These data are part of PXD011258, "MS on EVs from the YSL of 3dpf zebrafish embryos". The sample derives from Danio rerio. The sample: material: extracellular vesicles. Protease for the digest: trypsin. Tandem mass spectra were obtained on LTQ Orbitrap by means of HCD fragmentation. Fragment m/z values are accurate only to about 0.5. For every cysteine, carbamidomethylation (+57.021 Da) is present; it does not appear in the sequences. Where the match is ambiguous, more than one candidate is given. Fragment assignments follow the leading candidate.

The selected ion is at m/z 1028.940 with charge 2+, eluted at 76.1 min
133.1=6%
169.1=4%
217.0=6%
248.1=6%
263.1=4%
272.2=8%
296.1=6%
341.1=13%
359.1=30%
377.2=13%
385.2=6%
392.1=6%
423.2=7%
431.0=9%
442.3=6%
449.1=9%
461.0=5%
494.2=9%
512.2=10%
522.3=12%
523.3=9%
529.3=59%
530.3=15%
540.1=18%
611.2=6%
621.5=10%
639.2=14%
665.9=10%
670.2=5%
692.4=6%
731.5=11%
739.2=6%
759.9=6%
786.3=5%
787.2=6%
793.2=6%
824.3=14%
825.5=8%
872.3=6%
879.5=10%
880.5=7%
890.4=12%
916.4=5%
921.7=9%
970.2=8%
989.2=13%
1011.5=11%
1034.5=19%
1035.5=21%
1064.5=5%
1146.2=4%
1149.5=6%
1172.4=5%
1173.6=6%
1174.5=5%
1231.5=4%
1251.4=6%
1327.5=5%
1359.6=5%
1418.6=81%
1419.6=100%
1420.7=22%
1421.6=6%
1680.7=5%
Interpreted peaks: y2 = 272.2; y4 = 529.3; y6 = 731.5; y9 = 1034.5; y10 = 1149.5; y13 = 1418.6; y15 = 1680.7; b2 = 217.0; b3 = 377.2; b4 = 540.1; b5 = 639.2; b3-18 = 359.1; b4-18 = 522.3; b8-18 = 890.4; a5 = 611.2; a4 or y4-17 = 512.2; y4 isotope = 530.3
Candidate: ESCYVPATN[Deamidated]GVFSDPCPR (highly likely)
Modifications: deamidation on N9
Formula: C87H129N23O31S2
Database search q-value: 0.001
Observed mass: 2055.865 Da
Order not shown by the fragments: E1-S2, P6-T8, G10-F12, S13-D14, P15-C16, P17-R18